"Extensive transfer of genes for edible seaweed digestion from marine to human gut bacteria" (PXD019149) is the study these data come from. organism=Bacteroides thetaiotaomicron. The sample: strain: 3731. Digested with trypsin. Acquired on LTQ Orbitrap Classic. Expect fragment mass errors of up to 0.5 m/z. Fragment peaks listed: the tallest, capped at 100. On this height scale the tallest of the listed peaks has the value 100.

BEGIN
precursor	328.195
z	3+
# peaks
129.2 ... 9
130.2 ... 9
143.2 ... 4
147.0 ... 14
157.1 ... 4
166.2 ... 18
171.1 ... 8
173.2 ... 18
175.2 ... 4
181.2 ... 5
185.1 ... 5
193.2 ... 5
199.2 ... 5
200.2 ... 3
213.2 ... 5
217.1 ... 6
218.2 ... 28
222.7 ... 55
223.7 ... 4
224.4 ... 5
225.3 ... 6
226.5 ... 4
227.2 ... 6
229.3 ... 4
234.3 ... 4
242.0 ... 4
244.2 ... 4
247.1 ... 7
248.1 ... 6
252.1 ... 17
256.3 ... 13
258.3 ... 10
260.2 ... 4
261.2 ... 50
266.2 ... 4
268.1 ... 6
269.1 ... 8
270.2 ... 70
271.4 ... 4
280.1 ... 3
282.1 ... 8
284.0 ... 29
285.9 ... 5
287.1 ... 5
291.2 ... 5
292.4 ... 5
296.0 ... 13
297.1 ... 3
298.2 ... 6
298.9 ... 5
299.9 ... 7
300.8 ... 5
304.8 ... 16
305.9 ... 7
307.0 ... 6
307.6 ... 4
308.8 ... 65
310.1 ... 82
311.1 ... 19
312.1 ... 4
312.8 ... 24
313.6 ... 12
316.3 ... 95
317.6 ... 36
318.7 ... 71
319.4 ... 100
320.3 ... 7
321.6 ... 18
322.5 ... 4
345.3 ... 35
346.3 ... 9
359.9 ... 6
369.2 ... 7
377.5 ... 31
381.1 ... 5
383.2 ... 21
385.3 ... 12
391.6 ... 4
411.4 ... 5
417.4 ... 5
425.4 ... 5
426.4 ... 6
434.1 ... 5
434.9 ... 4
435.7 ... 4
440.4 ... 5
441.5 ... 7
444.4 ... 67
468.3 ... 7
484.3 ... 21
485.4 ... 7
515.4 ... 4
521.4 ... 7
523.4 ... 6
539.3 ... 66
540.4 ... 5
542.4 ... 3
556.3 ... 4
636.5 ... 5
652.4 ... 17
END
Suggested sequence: AHASTALIAK
Est. probability: 0.98
Mods: none; Bonds covered: 8 of 9; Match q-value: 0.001; From protein: Phosphoglycerate kinase (pgk, Q8A753); Observed mass: 981.563 Da; Order not fixed by the main ion series: H2-A3
Interpreted peaks: {"147.0": "y1 +K", "218.2": "y2 +A", "166.2": "y3^2 +I", "444.4": "y4 +L", "222.7": "y4^2", "515.4": "y5 +A", "258.3": "y5^2", "308.8": "y6^2 +T", "304.8": "y9^3 +HAS", "280.1": "b3 +AHA", "468.3": "b5 +ST", "539.3": "b6 +A", "270.2": "b6^2", "652.4": "b7 +L", "383.2": "b8^2 +I", "129.2": "y1-H2O", "252.1": "a3", "540.4": "b6 isotope"}